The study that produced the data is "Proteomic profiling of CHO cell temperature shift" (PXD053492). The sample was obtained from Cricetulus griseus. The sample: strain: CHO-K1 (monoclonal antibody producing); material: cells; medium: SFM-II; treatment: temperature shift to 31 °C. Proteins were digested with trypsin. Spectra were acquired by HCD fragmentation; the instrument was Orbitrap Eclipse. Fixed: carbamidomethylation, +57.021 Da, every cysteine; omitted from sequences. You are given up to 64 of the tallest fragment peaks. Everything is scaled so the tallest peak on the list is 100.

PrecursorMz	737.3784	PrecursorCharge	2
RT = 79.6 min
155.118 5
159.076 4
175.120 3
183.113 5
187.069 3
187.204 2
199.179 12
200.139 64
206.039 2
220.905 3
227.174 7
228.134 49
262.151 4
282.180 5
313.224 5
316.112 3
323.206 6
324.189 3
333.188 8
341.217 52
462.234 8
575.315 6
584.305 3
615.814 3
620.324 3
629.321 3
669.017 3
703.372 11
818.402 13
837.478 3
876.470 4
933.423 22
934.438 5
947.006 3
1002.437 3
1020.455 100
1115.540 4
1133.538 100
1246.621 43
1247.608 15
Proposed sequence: NLLLSDDQLEASR
Match confidence: 0.99
Close rivals: nothing close
Elemental formula: C61H104N18O24; Calculated mass: 1472.7471 Da; Intensity explained: 88%; Bonds covered: 11 of 12; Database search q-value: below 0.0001; Protein's organism: Cricetulus griseus
Ions assigned:
ion	m/z
y9	1020.455
y10	1133.538
a2	200.139
b3	341.217
b2	228.134
y11	1246.621
y8	933.423
y7	818.402
internal-LL-CO	199.179
y6	703.372
y3	333.188
y4	462.234
internal-LL	227.174
y5	575.315
b3-H2O	323.206
a3	313.224
internal-AS	159.076
y2	262.151
y10-H2O	1115.540
b3-NH3	324.189
y9-H2O	1002.437
y1	175.120